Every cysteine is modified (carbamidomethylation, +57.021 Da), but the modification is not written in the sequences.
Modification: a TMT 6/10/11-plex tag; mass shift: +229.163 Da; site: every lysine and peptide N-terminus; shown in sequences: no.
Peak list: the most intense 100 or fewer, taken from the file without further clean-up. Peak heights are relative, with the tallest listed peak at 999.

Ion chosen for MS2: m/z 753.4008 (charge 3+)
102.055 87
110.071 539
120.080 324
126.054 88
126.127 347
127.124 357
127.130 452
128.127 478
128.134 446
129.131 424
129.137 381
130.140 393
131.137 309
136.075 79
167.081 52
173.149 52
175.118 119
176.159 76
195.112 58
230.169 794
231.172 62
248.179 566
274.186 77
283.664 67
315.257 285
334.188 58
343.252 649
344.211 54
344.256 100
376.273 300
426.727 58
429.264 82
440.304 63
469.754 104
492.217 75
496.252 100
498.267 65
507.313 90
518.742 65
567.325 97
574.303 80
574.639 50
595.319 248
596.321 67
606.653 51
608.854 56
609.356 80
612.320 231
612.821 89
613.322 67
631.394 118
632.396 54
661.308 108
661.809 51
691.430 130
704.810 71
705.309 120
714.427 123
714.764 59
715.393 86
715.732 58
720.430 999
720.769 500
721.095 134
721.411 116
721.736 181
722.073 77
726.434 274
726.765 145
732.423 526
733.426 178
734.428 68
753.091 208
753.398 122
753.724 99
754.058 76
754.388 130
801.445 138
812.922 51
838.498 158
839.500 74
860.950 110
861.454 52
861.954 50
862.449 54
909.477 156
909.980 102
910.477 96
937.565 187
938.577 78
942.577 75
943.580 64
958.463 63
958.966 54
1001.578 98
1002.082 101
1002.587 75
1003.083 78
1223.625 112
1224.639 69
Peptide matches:
  LPPPGFVPSTHS[+79.9663]PQMK [0.99]
Mods: phosphorylation on S12
Elemental formula: C95[13C]8H163N22[15N]2O28PS
Share of listed intensity explained: 63%
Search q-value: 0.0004
Protein match: G patch domain-containing 1 (gpatch1, G1K2G6)
Location: 886-901
Observed mass: 2257.181 Da
Marked peaks: 230.169 [intact tag] | 343.252 [b1] | 110.071 [Imm-H] | 732.423 [y4] | 128.127 [reporter] | 127.130 [reporter] | 128.134 [reporter] | 129.131 [reporter] | 130.140 [reporter] | 129.137 [reporter] | 127.124 [reporter] | 126.127 [reporter] | 120.080 [Imm-F] | 131.137 [reporter] | 376.273 [y1] | 315.257 [a1] | 595.319 [internal PPPGFV] | 612.320 [y9-98^2] | 937.565 [b7] | 733.426 [y4 13C] | 838.498 [b6] | 909.477 [y15-98^2] | 801.445 [y5-98] | 691.430 [b5] | 753.398 [precursor^3] | 1223.625 [y9-98] | 860.950 [y14-98^2] | 661.308 [y9^2] | 469.754 [y6-98^2] | 909.980 [y15-98^2 13C] | 344.256 [b1 13C] | 496.252 [internal PPPGF] | 910.477 [y15-98^2 13C2] | 507.313 [y2] | 612.821 [y9-98^2 13C] | 715.393 [y4-17] | 938.577 [b7 13C] | 839.500 [b6 13C] | 734.428 [y4 13C2] | 613.322 [y9-98^2 13C2] | 596.321 [internal PPPGFV 13C] | 518.742 [y6^2] | 498.267 [internal PPGFV] | 958.463 [y15^2] | 440.304 [b2] | 231.172 [intact tag 13C] | 195.112 [internal PP] | 958.966 [y15^2 13C] | 862.449 [y14-98^2 13C3] | 861.454 [y14-98^2 13C] | 661.809 [y9^2 13C] | 861.954 [y14-98^2 13C2]

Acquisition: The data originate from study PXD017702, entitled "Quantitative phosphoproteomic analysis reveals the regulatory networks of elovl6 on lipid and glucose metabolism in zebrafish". Species of origin: Danio rerio. The study asks how loss of the fatty acid elongase elovl6 rewires lipid and glucose metabolism in zebrafish liver. Livers of wild-type and elovl6 knockout fish (three fish pooled per sample, three samples per genotype) were analysed by transcriptomics, TMT proteomics and TMT phosphoproteomics. These runs are high-pH fractions of one TMT-labelled, phosphopeptide-enriched pool holding both genotypes. Sample conditions: material: liver; extract: IMAC phosphopeptide enrichment; tmt mix: wild type and elovl6 knockout livers. The proteins were cleaved with trypsin. Measured on Q Exactive Plus (HCD).